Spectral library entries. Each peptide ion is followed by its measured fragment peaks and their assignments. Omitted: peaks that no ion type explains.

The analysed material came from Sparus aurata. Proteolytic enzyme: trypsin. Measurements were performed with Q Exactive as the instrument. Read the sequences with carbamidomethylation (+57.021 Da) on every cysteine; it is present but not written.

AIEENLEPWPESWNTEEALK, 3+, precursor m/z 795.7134
185.127 25 b2+
199.106 41 internal EP-CO
215.137 20 internal IE-CO
216.096 11 internal NT
227.101 49 internal EP
228.133 18 internal NL
243.132 14 internal IE
244.091 14 internal EN
256.143 43 internal PW-CO
259.091 11 internal EE
260.195 20 y2+
284.137 57 internal PW
314.132 22 internal PES
314.169 13 b3+
331.232 10 y3+
355.123 19 internal EEN-H2O
357.174 16 internal ENL
373.133 11 internal EEN
460.273 11 y4+
486.217 14 internal IEEN
540.227 13 b5-NH3+
557.254 13 b5+
589.316 10 y5+
643.303 13 y11-H2O++
652.307 56 y11++
670.339 22 b6+
690.363 23 y6+
782.354 15 b7-NH3+
787.384 14 y7-NH3+
799.377 21 b7+
804.404 33 y7+
990.483 40 y8+
1077.514 65 y9+
1188.553 16 y10-H2O+
1206.551 31 y10+
1286.588 14 y11-NH3+
1303.606 100 y11+
1586.738 17 y13+
Probability correct: 0.99

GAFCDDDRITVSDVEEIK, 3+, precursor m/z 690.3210
147.112 40 y1+
173.127 10 internal TV-CO
187.106 5 internal VS
187.143 8 internal IT-CO
197.127 5 internal IT-H2O
201.122 23 internal TV
215.137 10 internal IT
229.117 15 internal VE
242.185 5 y2-H2O+
259.091 11 internal EE
260.195 39 y2+
276.132 17 b3+
280.109 8 internal FC-CO
302.132 6 internal VSD
308.104 15 internal FC
358.158 9 internal VEE
371.225 13 y3-H2O+
389.236 13 y3+
431.174 6 internal SDVE
518.278 15 y4+
617.346 25 y5+
644.853 11 y11++
647.629 6 y16+++
702.367 29 y12++
732.372 12 y6+
759.879 20 y13++
817.393 73 y14++
819.403 43 y7+
888.402 6 y15-H2O++
888.897 9 y15-NH3++
897.408 100 y15++
918.471 18 y8+
937.338 9 b8+
970.942 33 y16++
1019.522 13 y9+
Probability correct: 0.99

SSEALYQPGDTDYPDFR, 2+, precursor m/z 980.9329
136.075 39 imm Y
157.060 6 b2-H2O+
175.070 11 b2+
175.118 25 y1+
286.102 14 b3-H2O+
288.117 8 internal SEA
304.111 12 b3+
322.185 63 y2+
357.138 12 b4-H2O+
375.148 26 b4+
460.237 12 a5+
488.232 14 b5+
534.264 11 y4+
591.751 7 y10++
697.324 36 y5+
1182.495 100 y10+
1293.527 16 y11-NH3+
1473.620 24 y12+
Probability correct: 0.99

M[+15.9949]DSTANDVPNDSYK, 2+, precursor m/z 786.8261
129.102 20 y1-H2O+
147.112 16 y1+
199.070 14 b2-CH4SO+
263.069 45 b2+
350.100 13 b3+
433.136 12 b4-H2O+
512.234 15 y4+
723.330 100 y6+
822.396 23 y7+
937.422 17 y8+
1051.470 14 y9+
Probability correct: 0.99

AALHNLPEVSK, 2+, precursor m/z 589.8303
84.045 15 imm E-H2O
84.081 49 imm K-NH3
86.097 100 imm L/I
87.056 6 imm N
102.055 12 imm E
110.071 45 imm H
115.086 8 a2+
129.102 61 y1-H2O+
130.086 22 y1-NH3+
143.081 8 b2+
147.112 39 y1+
183.148 16 internal LP-CO
211.143 26 internal LP
216.133 9 y2-H2O+
227.102 9 internal PE
228.133 6 internal NL
234.144 30 y2+
251.149 6 internal LH
252.108 6 internal HN
333.211 9 y3+
365.192 7 internal LHN
365.228 6 a4+
393.223 7 b4+
462.249 36 y4+
507.266 10 b5+
518.791 7 y9++
559.306 22 y5+
620.349 18 b6+
672.391 8 y6+
786.432 18 y7+
846.442 7 b8+
923.490 8 y8+
Probability correct: 0.99